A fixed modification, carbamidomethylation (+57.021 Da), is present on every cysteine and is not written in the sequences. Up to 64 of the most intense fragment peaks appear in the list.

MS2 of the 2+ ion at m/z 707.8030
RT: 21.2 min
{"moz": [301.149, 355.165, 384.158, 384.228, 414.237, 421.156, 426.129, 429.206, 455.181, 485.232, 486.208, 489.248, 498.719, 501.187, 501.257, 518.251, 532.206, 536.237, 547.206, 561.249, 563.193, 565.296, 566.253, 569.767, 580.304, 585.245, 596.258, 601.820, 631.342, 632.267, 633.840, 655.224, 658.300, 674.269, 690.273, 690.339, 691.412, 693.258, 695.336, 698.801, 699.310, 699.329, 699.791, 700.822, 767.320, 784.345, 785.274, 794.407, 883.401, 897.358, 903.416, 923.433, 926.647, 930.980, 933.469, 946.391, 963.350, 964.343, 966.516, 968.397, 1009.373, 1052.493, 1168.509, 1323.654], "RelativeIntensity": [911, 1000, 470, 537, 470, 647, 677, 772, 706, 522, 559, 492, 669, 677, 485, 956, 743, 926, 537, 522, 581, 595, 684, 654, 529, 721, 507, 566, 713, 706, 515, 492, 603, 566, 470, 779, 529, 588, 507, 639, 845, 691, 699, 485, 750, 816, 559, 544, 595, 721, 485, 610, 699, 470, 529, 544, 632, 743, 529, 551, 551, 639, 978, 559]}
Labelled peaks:
y3-NH3+: 301.15
y7-NH3++: 384.16
y4-H2O+: 429.21
y9-H2O++: 498.72
y5+: 518.25
b5+: 532.21
y6+: 631.34
prec-H2O++: 698.80
y7-NH3+: 767.32
y7+: 784.35
y8+: 883.40
b8+: 897.36
b9+: 968.40
Candidate peptides:
  GDEVMVELAENGK and an aluminium ion in place of three protons (+23.958 Da), position not fixed by the fragments (0.40)
Neutral mass: 1413.591 Da

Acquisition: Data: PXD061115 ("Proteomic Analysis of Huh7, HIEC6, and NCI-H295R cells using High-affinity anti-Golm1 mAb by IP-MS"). The sample originates from Homo sapiens. Experimental condition: strain: NCI-H295R; treatment: control IgG pull-down; extract: immunoprecipitation. Digestion: trypsin. The instrument used was Bruker Daltonics timsTOF series.